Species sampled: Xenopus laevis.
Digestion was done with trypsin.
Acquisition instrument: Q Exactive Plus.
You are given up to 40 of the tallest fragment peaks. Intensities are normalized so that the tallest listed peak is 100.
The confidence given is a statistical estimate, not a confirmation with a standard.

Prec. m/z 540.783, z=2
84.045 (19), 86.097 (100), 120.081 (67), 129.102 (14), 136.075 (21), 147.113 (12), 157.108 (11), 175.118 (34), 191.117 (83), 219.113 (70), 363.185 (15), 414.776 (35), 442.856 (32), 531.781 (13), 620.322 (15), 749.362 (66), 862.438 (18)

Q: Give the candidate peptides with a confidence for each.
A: AFLEASVSEK - 99%

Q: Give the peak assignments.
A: 84.05: Imm-E-H2O, 86.10: Imm-L/I, 120.08: Imm-F, 129.10: y1-H2O, 147.11: y1, 191.12: a2, 219.11: b2, 363.19: y3, 531.78: precursor-H2O++, 620.32: y6, 749.36: y7, 862.44: y8

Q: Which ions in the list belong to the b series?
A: b2.

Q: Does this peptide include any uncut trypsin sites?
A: There are none.

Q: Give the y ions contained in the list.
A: y1, y3, y6, y7 and y8.